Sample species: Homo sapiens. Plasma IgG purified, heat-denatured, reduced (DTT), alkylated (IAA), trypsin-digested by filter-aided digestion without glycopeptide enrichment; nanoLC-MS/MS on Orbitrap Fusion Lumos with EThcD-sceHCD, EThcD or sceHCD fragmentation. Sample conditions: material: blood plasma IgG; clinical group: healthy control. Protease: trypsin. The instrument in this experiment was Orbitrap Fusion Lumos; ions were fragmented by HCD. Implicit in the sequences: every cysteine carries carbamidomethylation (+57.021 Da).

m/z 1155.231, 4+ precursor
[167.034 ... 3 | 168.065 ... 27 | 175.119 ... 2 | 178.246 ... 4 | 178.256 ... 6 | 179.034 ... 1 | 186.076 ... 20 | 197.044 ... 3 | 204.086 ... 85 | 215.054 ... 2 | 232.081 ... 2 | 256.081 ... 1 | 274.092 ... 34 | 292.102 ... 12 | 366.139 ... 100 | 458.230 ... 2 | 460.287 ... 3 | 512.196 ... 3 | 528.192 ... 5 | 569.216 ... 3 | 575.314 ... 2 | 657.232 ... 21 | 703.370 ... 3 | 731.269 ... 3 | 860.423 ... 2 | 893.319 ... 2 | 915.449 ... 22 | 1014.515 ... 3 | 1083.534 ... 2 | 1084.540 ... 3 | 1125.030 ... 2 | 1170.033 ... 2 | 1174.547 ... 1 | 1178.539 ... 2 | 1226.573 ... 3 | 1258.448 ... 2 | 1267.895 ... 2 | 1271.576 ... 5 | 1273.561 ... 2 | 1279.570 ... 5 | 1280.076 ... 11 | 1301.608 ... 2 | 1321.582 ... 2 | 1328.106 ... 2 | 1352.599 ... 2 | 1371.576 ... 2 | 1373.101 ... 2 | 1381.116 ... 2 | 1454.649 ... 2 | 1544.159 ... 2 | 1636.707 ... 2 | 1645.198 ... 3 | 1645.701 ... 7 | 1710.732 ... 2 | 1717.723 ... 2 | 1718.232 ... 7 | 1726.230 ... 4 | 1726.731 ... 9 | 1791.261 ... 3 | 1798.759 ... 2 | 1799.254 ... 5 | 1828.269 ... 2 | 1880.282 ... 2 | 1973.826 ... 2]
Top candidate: GLTFQQNASSMCVPDQDTAIR with an N-glycan of about 2279 Da, composition not settled
Probability correct: 0.90
Peak assignments:
| m/z | ion |
|---|---|
| 175.119 | y1 +R |
| 460.287 | y4 +TAI |
| 575.314 | y5 +D |
| 703.370 | y6 +Q |
| 915.449 | y8 +PD |
| 458.230 | y8(2+) |
| 1014.515 | y9 +V |
| 1174.547 | y10 +C |
| 860.423 | b8 |
| 1636.707 | b15 |
| 168.065 | HexNAc-2H2O oxonium |
| 186.076 | HexNAc-H2O oxonium |
| 204.086 | HexNAc oxonium |
| 274.092 | NeuAc-H2O oxonium |
| 292.102 | NeuAc oxonium |
| 366.139 | HexHexNAc oxonium |
| 528.192 | Hex2HexNAc oxonium |
| 657.232 | HexHexNAcNeuAc oxonium |
| 1170.033 | Y0(2+) |
| 1271.576 | Y1(2+) |